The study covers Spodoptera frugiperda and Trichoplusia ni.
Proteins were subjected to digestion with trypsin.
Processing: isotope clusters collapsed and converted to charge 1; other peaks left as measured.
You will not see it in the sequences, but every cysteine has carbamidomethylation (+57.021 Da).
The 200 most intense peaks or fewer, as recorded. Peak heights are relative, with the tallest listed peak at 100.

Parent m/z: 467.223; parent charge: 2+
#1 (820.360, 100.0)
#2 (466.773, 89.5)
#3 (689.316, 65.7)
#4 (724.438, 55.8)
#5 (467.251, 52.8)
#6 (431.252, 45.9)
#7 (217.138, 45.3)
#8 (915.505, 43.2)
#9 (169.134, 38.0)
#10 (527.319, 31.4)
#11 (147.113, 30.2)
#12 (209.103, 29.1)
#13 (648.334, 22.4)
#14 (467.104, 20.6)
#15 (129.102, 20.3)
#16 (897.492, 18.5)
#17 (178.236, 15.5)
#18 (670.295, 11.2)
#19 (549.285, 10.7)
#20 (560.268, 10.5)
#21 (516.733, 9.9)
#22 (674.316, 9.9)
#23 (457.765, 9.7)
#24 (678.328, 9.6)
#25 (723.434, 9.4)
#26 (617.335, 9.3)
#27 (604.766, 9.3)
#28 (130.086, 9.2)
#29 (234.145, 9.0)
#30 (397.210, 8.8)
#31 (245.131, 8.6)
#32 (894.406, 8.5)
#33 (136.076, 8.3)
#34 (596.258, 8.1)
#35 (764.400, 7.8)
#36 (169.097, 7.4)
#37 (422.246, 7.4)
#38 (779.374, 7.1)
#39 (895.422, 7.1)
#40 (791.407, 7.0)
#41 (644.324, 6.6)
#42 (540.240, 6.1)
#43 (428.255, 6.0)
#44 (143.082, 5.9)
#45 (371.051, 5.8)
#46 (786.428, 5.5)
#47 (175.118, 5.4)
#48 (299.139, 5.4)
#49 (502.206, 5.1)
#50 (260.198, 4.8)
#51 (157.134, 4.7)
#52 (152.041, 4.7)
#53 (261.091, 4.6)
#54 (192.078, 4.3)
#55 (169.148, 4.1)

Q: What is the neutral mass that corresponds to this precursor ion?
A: That works out to 932.431 Da: (m/z − 1.00728) × 2.

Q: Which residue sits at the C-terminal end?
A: Lysine, i.e. K.

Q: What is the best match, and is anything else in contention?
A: IMEYYSK
Match confidence: 0.99

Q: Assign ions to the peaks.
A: 129.102 -> y1-H2O, 130.086 -> y1-NH3, 136.076 -> imm Y, 147.113 -> y1, 217.138 -> a2, 234.145 -> y2, 245.131 -> b2, 397.210 -> y3, 560.268 -> y4, 689.316 -> y5, 820.360 -> y6

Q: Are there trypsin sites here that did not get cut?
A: No missed sites.

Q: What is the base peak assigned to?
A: The annotation at m/z 820.360 is y6, which stands for the last 6 residues (MEYYSK), charge 1+.

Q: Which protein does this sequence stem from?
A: Uncharacterized protein LOC118267616 (LOC118267616, A0A9R0D2B5, Spodoptera frugiperda), residues 773 to 779 (not unique: other genes encoding it, 2).